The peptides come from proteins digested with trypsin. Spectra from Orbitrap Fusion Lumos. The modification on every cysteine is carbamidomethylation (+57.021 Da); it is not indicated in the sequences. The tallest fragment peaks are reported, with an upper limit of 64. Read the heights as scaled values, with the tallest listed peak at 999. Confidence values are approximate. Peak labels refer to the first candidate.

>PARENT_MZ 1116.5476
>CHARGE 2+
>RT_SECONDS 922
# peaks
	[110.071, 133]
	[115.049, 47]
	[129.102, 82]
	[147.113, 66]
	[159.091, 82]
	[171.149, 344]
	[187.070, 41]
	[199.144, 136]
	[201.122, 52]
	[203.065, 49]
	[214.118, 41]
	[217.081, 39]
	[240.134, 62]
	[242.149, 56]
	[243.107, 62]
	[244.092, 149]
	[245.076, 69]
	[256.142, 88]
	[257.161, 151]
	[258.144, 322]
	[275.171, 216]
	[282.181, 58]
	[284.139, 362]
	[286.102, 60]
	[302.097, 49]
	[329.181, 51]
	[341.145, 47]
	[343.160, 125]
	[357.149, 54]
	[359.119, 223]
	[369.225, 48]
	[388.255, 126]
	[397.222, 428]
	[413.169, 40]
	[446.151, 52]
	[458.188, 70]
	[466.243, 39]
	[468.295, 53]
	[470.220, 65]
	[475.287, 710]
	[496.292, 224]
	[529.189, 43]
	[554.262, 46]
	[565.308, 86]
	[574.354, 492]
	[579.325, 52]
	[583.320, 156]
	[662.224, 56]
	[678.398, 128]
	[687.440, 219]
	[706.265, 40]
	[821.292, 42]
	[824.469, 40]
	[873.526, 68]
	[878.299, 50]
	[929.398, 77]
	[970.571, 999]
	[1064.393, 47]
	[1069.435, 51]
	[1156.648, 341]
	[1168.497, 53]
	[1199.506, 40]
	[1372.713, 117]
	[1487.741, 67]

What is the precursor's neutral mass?
In daltons, 2231.081, from (m/z − 1.00728) × 2.

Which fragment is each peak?
115.05: GG internal
129.10: y1-H2O
147.11: y1
159.09: imm. W
171.15: a2
187.07: GE internal
199.14: b2
201.12: SI internal
203.07: DS internal
214.12: VGG internal
217.08: TD internal
242.15: IQ internal
244.09: GGE internal
245.08: ED internal
256.14: WP-CO internal
257.16: y2-H2O
258.14: y2-NH3
275.17: y2
284.14: WP internal
302.10: GED internal
329.18: SIQ internal
343.16: VGGE internal
359.12: GGED internal
388.26: y3
397.22: PWI internal
470.22: WPW internal
475.29: y4
496.29: PWIV internal
574.35: y5
583.32: PWIVS internal
687.44: y6
970.57: y8
1156.65: y9
1372.71: y11
1487.74: y12

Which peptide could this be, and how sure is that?
VVGGEDSTDSEWPWIVSIQK, 0.99

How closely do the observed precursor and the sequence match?
Using the theoretical m/z of 1116.5446, one obtains an error of +2.7 ppm.

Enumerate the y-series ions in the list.
y1, y2, y3, y4, y5, y6, y8, y9, y11 and y12.

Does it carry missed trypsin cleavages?
No missed sites.